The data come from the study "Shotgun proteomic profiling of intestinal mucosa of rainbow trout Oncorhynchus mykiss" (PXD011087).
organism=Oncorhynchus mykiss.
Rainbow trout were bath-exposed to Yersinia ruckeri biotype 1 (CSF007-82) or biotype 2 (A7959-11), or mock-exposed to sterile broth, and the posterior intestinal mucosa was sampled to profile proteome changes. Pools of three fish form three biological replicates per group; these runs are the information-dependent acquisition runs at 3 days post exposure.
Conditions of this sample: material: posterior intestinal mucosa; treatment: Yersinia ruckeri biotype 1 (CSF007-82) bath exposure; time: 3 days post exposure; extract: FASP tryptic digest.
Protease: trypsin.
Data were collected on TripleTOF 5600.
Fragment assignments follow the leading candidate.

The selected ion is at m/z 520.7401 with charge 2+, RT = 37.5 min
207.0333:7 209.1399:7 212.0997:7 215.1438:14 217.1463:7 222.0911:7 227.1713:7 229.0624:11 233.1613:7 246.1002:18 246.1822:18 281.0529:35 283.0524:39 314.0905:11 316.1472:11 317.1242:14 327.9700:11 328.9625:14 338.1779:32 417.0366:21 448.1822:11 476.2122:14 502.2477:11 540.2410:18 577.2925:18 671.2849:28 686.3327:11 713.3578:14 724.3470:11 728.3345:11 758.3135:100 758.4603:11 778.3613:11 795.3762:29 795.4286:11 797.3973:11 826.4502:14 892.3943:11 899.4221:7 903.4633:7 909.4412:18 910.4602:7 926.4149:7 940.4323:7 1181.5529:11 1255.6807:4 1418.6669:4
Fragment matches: 246.1822 -> y2 +VK, 577.2925 -> y5 +DTD, 724.3470 -> y6 +F, 795.3762 -> y7 +A, 909.4412 -> y8 +N, 317.1242 -> b3 +MNA, 778.3613 -> y7-NH3, 892.3943 -> y8-NH3, 229.0624 -> b2-NH3
Leading candidate: MNAFDTDVK
Confidence: firm
Molecular formula: C44H69N11O16S
Calculated mass: 1039.4644 Da
Explained intensity: 20%
Bonds covered: 5 of 8
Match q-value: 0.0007
Measured neutral mass: 1039.466 Da
Order not fixed by the main ion series: D5-D7, V8-K9